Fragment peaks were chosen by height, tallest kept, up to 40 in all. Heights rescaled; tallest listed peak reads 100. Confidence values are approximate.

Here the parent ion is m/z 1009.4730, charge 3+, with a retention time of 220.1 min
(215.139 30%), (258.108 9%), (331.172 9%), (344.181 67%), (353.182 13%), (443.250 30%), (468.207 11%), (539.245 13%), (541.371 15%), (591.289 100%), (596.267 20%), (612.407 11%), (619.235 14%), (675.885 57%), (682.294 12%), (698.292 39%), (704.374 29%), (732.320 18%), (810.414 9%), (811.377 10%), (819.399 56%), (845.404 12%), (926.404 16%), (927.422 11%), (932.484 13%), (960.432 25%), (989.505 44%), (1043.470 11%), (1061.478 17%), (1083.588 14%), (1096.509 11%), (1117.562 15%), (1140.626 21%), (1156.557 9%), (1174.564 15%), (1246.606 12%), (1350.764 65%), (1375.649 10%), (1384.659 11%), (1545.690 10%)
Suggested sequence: TIEVPDDQYILDAAEEQGIDLP[Oxidation]YSC[Carbamidomethyl]R
Est. probability: 35%
Observed mass: 3025.397 Da
Identified fragments: y5 (698.292); y6 (811.377); y7 (926.404); y9 (1096.509); b2 (215.139); b3 (344.181); b4 (443.250); b9 (1061.478); b10 (1174.564); b9-H2O (1043.470); b10-H2O (1156.557); b12-H2O (1384.659); int(DAA) (258.108); int(PDDQY) (619.235); int(PDDQYI) (732.320)

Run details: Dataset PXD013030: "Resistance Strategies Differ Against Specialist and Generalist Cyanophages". Sample details: organism: Synechococcus; treatment: cyanophage infection. Proteolysis: trypsin. Measured on Q Exactive (HCD).